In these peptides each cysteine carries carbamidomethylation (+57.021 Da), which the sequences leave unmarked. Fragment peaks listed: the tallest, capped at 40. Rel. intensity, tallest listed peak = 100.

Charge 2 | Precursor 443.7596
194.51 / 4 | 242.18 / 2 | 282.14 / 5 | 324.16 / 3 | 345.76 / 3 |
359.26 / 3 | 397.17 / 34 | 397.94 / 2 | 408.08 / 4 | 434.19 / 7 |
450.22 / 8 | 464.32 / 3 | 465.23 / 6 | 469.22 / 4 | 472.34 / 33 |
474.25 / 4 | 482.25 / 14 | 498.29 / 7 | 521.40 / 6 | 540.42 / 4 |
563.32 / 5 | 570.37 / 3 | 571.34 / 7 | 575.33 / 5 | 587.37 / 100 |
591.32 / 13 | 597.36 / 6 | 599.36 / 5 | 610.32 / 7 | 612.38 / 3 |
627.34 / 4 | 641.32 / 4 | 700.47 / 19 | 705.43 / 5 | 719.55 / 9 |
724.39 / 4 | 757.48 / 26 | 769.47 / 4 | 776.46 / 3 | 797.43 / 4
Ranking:
* EGLDLVLK (99%)
PTMs: none | Calculated monoisotopic mass: 885.5171 Da | Error: -14.1 ppm | Share of listed intensity explained: 58% | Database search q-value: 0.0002 | Species: Periconia digitata | Residues the ladder does not order: L7-K8
Peaks accounted for: 242.18 = y2-H2O+ | 282.14 = b3-H2O+ | 359.26 = y3+ | 397.17 = b4-H2O+ | 472.34 = y4+ | 587.37 = y5+ | 627.34 = b6+ | 700.47 = y6+ | 757.48 = y7+

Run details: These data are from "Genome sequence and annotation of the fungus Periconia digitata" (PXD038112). Biological source: Periconia digitata. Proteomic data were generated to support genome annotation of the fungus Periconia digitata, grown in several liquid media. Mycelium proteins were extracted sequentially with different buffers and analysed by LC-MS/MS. Recorded for this sample: strain: Y3 (CNCM I-4278); material: mycelium. The enzyme used for digestion was trypsin. What were the spectra measured on? timsTOF Pro.